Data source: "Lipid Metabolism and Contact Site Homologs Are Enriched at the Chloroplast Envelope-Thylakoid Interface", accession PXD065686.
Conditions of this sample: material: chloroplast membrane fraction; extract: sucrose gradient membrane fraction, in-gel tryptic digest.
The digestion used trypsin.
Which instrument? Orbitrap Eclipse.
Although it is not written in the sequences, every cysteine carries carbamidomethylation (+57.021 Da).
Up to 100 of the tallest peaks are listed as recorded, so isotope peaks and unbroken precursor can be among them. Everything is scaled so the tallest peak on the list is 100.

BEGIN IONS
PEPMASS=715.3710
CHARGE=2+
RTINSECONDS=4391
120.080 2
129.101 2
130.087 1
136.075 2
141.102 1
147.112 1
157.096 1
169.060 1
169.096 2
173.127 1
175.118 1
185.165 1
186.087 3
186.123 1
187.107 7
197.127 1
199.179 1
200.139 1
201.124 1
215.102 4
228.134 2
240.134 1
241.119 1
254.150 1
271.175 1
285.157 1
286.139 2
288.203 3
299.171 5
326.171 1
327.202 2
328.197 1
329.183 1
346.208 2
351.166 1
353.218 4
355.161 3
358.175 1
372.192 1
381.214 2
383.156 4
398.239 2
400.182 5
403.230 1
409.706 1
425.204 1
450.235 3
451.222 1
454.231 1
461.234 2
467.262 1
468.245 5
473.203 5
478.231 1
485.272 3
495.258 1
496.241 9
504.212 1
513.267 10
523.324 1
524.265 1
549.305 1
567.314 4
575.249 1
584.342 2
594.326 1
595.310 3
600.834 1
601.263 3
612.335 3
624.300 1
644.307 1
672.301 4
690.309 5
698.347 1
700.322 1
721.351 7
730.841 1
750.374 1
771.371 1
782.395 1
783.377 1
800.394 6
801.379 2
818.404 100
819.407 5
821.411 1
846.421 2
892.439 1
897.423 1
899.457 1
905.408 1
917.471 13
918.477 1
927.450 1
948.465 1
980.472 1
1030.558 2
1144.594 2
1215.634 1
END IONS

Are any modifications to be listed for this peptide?
Yes. To report: deamidation on N1.

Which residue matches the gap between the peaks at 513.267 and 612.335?
The residue mass of valine (V) is 99.068, which matches the gap of 99.068.

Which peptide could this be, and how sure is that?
{"N(+0.98)VANLVPPYDQAK": "95%"}

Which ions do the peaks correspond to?
mz,ion
129.101,y1-H2O
130.087,y1-NH3
136.075,imm Y
147.112,y1
186.087,int(AN)
187.107,a2
197.127,int(VP)
200.139,y2-H2O
201.124,y2-NH3
215.102,b2
228.134,int(NL)
285.157,int(VAN)
286.139,b3
299.171,int(ANL)
327.202,int(NLV)
328.197,y3-H2O
329.183,y3-NH3
346.208,y3
358.175,int(PPY)
383.156,b4-NH3
398.239,int(VANL)
400.182,b4
409.706,y7++
450.235,y8-H2O++
461.234,y4
473.203,int(PPYD)
485.272,a5
495.258,b5-H2O
496.241,b5-NH3
504.212,int(PYDQ)
513.267,b5
575.249,int(PYDQA)
584.342,a6
594.326,b6-H2O
595.310,b6-NH3
601.263,int(PPYDQ)
612.335,b6
624.300,y5
672.301,int(PPYDQA)
721.351,y6
800.394,y7-H2O
801.379,y7-NH3
818.404,y7
819.407,y7 isotope
899.457,y8-H2O
917.471,y8
918.477,y8 isotope
1030.558,y9
1144.594,y10
1215.634,y11

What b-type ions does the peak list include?
b2, b3, b4, b5 and b6.

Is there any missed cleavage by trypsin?
Zero.

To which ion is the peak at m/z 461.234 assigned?
The signal at m/z 461.234 is annotated y4: the last 4 residues (DQAK), charge 1+.